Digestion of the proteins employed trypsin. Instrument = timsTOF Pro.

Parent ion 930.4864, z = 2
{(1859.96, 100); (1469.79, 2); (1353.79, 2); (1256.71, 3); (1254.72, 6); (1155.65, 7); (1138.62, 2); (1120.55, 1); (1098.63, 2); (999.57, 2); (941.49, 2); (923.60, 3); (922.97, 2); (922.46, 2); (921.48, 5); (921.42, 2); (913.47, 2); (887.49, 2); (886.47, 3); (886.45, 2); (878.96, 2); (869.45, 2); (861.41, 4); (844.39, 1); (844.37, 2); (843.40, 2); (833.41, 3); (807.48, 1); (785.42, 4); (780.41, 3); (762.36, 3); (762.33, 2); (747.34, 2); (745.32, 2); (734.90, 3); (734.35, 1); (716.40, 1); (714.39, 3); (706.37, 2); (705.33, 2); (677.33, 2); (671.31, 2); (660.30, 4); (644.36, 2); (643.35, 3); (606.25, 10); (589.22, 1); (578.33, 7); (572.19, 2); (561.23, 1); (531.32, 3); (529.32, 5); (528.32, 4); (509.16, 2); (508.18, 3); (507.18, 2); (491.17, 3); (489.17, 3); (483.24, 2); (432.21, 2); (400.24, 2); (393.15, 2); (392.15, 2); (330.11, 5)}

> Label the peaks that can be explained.
y5 528.32; y6 643.35; y7 714.39; y8 785.42; y9 886.47; y10 999.57; y11 1098.63; y12 1155.65; y12^2 578.33; y13 1254.72; y14 1353.79; y15^2 734.90; b3 392.15; b4 507.18; b5 606.25; b6 705.33; b7 762.33; b8 861.41; y9-NH3 869.45; y12-NH3 1138.62; b4-H2O 489.17; b5-NH3 589.22; b7-NH3 745.32; b8-H2O 843.40; b8-NH3 844.39; a7 734.35; a8 833.41; precursor-H2O^2 921.48; precursor 1859.96

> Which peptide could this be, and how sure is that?
NNYDVVGVITAADKPAGR, probability 99%

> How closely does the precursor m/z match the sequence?
Taking 930.4841 as the calculated m/z, the error equals +2.4 ppm.